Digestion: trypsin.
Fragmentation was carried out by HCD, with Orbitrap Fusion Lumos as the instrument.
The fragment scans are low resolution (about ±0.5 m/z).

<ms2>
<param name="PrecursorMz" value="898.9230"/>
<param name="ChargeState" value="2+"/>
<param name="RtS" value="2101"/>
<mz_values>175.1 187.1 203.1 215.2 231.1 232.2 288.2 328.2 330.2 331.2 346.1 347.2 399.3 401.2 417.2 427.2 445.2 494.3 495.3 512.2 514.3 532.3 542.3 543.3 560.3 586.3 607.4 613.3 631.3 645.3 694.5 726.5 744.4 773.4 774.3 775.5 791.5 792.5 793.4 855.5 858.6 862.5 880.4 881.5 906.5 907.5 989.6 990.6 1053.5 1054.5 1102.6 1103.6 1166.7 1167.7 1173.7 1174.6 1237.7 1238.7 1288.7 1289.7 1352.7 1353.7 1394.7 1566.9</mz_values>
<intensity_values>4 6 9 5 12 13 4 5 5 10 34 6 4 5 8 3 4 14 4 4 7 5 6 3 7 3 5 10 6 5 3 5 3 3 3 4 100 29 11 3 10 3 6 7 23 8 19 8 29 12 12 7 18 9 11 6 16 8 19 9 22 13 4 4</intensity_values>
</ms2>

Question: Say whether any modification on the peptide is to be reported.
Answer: Yes, it bears oxidation on M8.

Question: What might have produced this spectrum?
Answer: TEDVDALM(ox)DPSLYVGR 0.99

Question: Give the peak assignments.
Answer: 175.1 is y1; 203.1 is a2; 215.2 is y2-NH3; 231.1 is b2; 232.2 is y2; 328.2 is b3-H2O; 331.2 is y3; 346.1 is b3; 417.2 is a4; 427.2 is b4-H2O; 445.2 is b4; 494.3 is y4; 495.3 is y4 M+1; 532.3 is a5; 542.3 is b5-H2O; 560.3 is b5; 607.4 is y5; 613.3 is b6-H2O; 631.3 is b6; 694.5 is y6; 744.4 is b7; 773.4 is y7-H2O; 791.5 is y7; 792.5 is y7 M+1; 906.5 is y8; 907.5 is y8 M+1; 1053.5 is y9; 1054.5 is y9 M+1; 1166.7 is y10; 1167.7 is y10 M+1; 1237.7 is y11; 1238.7 is y11 M+1; 1352.7 is y12; 1353.7 is y12 M+1; 1566.9 is y14

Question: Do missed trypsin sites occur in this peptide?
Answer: No site was missed.